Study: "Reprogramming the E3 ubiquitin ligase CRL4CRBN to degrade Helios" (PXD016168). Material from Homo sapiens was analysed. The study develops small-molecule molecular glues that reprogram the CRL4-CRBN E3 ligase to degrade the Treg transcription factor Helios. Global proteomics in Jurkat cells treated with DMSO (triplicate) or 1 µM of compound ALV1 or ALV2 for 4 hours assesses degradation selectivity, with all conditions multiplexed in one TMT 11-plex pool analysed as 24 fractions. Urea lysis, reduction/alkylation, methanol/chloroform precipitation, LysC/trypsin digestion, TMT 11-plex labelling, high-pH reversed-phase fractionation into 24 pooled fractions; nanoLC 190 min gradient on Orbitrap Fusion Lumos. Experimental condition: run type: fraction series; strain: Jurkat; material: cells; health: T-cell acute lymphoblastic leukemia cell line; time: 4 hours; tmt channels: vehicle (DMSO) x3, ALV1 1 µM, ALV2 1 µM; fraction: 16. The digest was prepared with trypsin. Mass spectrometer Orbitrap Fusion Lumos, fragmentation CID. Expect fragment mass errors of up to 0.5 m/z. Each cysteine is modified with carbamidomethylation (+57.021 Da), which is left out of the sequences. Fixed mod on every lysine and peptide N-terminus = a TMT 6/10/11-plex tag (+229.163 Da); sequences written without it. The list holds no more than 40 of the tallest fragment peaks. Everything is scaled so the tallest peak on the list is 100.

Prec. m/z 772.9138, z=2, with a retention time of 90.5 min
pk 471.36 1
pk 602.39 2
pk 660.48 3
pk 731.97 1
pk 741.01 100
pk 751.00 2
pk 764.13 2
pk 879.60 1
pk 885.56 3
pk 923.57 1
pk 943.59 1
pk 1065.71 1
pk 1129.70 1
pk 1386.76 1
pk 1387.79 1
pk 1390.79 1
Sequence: WGETTFM[Oxidation]AK
Certainty: 0.90
PTMs: oxidation on M7
Elemental formula: C65[13C]8H111N13[15N]2O19S
Monoisotopic mass: 1543.8110 Da
Error: +1.3 ppm
Matched intensity: 82%
Protein: Wings apart-like protein homolog (WAPL, Q7Z5K2)
Position in protein: 35-43
Precursor neutral mass: 1543.813 Da
Order not fixed by the main ion series: W1-E3, F6-K9
Labelled peaks:
mz,ion
741.01,y4
602.39,b3